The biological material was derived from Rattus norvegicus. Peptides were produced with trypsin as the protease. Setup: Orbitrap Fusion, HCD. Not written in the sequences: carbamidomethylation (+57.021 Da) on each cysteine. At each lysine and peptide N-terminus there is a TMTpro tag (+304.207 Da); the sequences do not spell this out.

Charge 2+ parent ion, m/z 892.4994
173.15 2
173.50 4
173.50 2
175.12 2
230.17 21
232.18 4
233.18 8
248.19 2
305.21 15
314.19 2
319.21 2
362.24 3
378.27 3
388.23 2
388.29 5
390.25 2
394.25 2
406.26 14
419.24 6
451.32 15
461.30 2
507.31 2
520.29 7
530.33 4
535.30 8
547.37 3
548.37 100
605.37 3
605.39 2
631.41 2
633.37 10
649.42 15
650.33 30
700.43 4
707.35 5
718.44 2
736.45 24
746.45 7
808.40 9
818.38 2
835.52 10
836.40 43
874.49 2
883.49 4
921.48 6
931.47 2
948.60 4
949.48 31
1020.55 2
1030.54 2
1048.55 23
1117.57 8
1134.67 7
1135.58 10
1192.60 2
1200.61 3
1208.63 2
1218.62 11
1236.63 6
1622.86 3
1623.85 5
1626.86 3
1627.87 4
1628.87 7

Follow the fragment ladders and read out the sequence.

The precursor at m/z 892.4994, charge 2+, has a neutral mass of 1782.984 Da.

y ladder (C-terminus first), start = water + proton (19.018):
y1 451.32: +432.30 = K(+304.21)
y2 548.37: +97.05 = P
y3 649.42: +101.05 = T
y4 736.45: +87.03 = S
y5 835.52: +99.07 = V
y6 948.60: +113.08 = L/I
y? 1134.67: +186.07 = a gap consistent with W, or A + D, or E + G
What remains between the final y ion and the whole peptide (MH+)? 649.32 = a gap of unknown composition

b-ion ladder, read starting at the N-terminus, from a single proton (1.007):
b1 406.26: +405.25 = T with the terminal +304.21
b2 535.30: +129.04 = E
b3 650.33: +115.03 = D
b4 707.35: +57.02 = G
b5 836.40: +129.05 = E
b6 949.48: +113.08 = L/I
b7 1048.55: +99.07 = V
b8 1135.58: +87.03 = S
b9 1236.63: +101.05 = T
From the last b ion to the whole peptide (MH+ - H2O): 529.35 = a gap consistent with K(+304.21) + P

TEDGEIVSTPK, calculated mass 1782.986 Da, is the peptide that was matched. These steps cannot tell L from I.

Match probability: 99%
Ion assignments:
y2: 548.37
b5: 836.40
b6: 949.48
b3: 650.33
y4: 736.45
b7: 1048.55
y3: 649.42
y1: 451.32
tag ion: 305.21
b1: 406.26
b9-H2O: 1218.62
y5: 835.52
b8: 1135.58
a5: 808.40
b8-H2O: 1117.57
b2: 535.30
y8: 1134.67
b9: 1236.63
a6: 921.48
b4: 707.35
parent-H2O++: 883.49
y7-H2O++: 530.33
y6: 948.60
a1: 378.27
y3-H2O: 631.41
a9: 1208.63
b6-H2O: 931.47
a7: 1020.55
b5-H2O: 818.38
a2: 507.31
b7-H2O: 1030.54
y4-H2O: 718.44